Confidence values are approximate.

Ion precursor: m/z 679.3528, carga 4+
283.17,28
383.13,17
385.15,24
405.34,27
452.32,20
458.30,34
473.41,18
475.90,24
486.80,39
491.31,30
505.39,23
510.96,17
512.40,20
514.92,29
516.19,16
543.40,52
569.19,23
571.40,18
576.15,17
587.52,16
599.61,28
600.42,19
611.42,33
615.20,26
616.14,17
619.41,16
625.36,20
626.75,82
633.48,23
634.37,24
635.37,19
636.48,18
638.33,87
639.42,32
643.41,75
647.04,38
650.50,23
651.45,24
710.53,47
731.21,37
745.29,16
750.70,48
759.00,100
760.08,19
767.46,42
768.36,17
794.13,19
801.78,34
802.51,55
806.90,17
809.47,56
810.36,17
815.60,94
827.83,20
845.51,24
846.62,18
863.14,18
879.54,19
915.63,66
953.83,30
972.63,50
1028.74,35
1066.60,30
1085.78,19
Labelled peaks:
  491.31 y4
  638.33 y5 +F
  767.46 y6 +E
  505.39 y8²⁺ +NQ
  1066.60 y9 +G
  759.00 y12²⁺ +YTW
  815.60 y13²⁺ +I
  953.83 y15²⁺ +YL
  512.40 b5
  611.42 b6 +V
  710.53 b7 +V
  809.47 b8 +V
  972.63 b9 +Y
  1085.78 b10 +L
  863.14 y14-H2O²⁺
  639.42 y5 13C
  768.36 y6 13C
  810.36 b8 13C
Assignment: VAPPFVVVYLIYTWGNQEFEQSK [99%]
PTMs: none
Theoretical neutral mass: 2713.3792 Da
Precursor mass error: +1.1 ppm
Backbone bonds with an ion: 12 of 22
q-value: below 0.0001
Source protein: Cytochrome b-c1 complex subunit 8 (Uqcrq, Q9CQ69)
Location: 49-71
Taxon: Mus musculus
Measured neutral mass: 2713.382 Da
Order not fixed by the main ion series: V1-F5, Y12-W14, N16-Q17, E20-K23

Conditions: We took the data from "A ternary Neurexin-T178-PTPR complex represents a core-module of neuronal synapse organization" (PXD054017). Species in the dataset: Mus musculus and Rattus norvegicus. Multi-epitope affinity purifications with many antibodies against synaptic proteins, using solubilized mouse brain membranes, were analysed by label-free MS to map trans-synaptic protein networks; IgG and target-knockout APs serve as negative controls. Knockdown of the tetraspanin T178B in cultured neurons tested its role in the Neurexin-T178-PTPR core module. Sample details: material: brain membrane fraction; treatment: affinity purification with anti-NRX1A; method: Orbitrap Elite, CID top10. The protease here was trypsin. Fragment m/z values are accurate only to about 0.5.